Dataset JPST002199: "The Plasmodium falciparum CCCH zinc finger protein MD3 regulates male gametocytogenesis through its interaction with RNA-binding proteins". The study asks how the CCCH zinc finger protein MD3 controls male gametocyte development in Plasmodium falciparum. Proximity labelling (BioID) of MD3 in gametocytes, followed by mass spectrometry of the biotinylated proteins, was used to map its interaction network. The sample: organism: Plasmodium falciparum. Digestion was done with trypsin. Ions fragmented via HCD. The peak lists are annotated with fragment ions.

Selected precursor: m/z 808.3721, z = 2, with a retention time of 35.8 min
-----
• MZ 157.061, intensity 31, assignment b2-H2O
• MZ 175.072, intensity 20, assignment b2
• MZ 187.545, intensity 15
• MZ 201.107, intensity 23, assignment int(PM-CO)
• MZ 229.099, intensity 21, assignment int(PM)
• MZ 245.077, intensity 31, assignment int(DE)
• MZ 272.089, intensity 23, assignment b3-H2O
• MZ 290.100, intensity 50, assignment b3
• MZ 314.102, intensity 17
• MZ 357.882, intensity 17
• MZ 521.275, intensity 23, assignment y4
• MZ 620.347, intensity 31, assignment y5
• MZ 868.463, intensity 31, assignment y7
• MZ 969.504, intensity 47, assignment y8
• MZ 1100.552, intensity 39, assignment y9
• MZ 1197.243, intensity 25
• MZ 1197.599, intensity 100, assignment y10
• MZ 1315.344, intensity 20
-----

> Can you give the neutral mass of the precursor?
Mass (neutral) 1614.730 Da, computed as (m/z − 1.00728) × 2.

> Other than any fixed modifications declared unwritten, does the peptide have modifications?
Yes, it has carbamidomethylation on C12.

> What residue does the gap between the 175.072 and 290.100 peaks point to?
Gap: 115.028 | Match: aspartate (D) | Residue mass: 115.027

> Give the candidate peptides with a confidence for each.
SSDEPMTTFVTC(+57.02)LK (prob. 0.99)

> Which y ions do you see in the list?
y4, y5, y7, y8, y9 and y10.

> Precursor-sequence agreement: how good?
Theoretical m/z 808.3707; mass error +1.7 ppm.

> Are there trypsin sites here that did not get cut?
It has none.

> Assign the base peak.
m/z 1197.599 represents y10, namely the last 10 residues (PMTTFVTCLK), charge 1+.